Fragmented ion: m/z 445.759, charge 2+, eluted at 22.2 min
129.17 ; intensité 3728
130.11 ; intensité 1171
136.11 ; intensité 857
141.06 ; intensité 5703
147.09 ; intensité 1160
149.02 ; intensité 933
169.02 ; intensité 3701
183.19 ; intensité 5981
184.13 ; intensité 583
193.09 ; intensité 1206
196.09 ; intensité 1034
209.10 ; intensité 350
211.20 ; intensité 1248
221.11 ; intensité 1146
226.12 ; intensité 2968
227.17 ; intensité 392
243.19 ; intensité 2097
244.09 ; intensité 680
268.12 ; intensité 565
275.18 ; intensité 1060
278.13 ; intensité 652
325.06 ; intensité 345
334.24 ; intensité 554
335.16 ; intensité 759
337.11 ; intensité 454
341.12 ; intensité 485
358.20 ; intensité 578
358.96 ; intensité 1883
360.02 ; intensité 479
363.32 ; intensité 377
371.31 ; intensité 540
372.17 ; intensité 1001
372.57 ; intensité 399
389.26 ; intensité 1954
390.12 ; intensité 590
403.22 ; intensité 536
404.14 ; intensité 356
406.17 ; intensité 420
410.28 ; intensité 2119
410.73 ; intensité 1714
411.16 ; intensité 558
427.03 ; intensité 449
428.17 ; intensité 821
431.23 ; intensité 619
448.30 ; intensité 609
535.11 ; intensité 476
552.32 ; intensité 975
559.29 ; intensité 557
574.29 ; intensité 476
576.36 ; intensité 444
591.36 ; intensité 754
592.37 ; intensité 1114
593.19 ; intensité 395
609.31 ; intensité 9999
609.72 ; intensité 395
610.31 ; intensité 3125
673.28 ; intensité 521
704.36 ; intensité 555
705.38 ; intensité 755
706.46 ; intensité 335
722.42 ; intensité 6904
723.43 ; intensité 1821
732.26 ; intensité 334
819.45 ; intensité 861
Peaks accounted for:
m/z 129.17: y1-H2O+
m/z 136.11: imm(Y)
m/z 141.06: a2+
m/z 147.09: y1+
m/z 169.02: b2+
m/z 275.18: y2+
m/z 371.31: y3-H2O+
m/z 372.17: y3-NH3+
m/z 389.26: y3+
m/z 390.12: y3+ isotope
m/z 410.28: y7++
m/z 552.32: y4+
m/z 592.37: y5-NH3+
m/z 593.19: y5-NH3+ isotope
m/z 609.31: y5+
m/z 704.36: y6-H2O+
m/z 705.38: y6-NH3+
m/z 706.46: y6-NH3+ isotope
m/z 722.42: y6+
m/z 723.43: y6+ isotope
m/z 819.45: y7+
Top hit: APLGYNKK, 99%
Elemental formula: C41H67N11O11; Bond coverage: 7 of 7; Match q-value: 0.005; From protein: Small ribosomal subunit protein uS3c (rps3, Q08365); Position in protein: 321-328; Observed mass: 889.503 Da

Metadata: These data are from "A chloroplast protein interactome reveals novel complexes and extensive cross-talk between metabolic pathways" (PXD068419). Sample: Chlamydomonas reinhardtii. Cryo-ground cells, digitonin solubilization, anti-FLAG magnetic bead pull-down with 3xFLAG peptide elution, short SDS-PAGE, in-gel trypsin digestion; nanoLC C18 30-min gradient, Orbitrap Fusion Lumos DDA positive mode, HCD ion-trap MS2. Conditions of this sample: material: cells; genotype: expressing Venus-3xFLAG-tagged chloroplast protein; treatment: anti-FLAG affinity purification; medium: TP medium, air bubbling, 150 umol photons m-2 s-1 light; extract: FLAG pull-down eluate, in-gel tryptic digest. enzyme=trypsin. The data come from Orbitrap Fusion Lumos. Fragment masses are of low resolution, good to about 0.5 m/z.